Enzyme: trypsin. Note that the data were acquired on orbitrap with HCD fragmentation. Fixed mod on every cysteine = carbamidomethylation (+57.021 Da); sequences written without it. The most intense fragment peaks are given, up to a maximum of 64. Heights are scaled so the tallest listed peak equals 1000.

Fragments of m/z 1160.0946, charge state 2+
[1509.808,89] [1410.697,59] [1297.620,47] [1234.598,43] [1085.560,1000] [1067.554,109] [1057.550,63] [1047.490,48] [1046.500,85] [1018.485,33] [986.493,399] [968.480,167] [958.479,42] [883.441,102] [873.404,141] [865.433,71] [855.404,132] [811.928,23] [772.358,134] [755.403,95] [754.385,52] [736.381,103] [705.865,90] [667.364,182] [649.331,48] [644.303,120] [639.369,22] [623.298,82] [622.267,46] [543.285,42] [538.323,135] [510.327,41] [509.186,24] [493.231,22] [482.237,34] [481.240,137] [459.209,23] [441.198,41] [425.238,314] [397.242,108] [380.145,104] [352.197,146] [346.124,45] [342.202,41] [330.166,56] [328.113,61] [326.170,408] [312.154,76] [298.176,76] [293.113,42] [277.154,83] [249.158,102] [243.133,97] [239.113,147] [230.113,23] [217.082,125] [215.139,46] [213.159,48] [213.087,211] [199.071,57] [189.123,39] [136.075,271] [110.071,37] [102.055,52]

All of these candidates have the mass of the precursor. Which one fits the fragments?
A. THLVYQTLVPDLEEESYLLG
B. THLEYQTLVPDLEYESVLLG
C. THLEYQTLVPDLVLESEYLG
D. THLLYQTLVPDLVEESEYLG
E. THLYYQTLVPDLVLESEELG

THLEYQTLVPDLVLESEYLG, labeled C. Number of matched b and y ions: 5 for A, 13 for B, 16 for C, 4 for D and 3 for E.

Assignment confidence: 99%
Assigned peaks: 1085.560 -> b9 | 326.170 -> int PDL | 986.493 -> b8 | 425.238 -> int LVPD | 136.075 -> Imm-Y | 213.087 -> int PD | 667.364 -> int PDLVLE | 968.480 -> b8-H2O | 239.113 -> b2 | 352.197 -> b3 | 873.404 -> b7 | 481.240 -> b4 | 538.323 -> int PDLVL | 772.358 -> b6 | 855.404 -> b7-H2O | 217.082 -> int ES | 644.303 -> b5 | 1067.554 -> b9-H2O | 380.145 -> int SEY | 249.158 -> int YL-CO | 243.133 -> int LE | 755.403 -> b13 2+ | 705.865 -> b12 2+ | 1509.808 -> b13 | 277.154 -> int YL | 312.154 -> int VPD | 328.113 -> int ESE-H2O | 199.071 -> int ES-H2O | 330.166 -> int LES | 102.055 -> Imm-E | 213.159 -> int LV | 649.331 -> b11 2+ | 1297.620 -> b11 | 215.139 -> int TL | 346.124 -> int ESE | 1234.598 -> y11 | 293.113 -> int EY | 342.202 -> int VLE | 189.123 -> y2 | 110.071 -> Imm-H | 509.186 -> int ESEY | 811.928 -> b14 2+ | 459.209 -> int LESE | 230.113 -> int QT | 493.231 -> int SEYL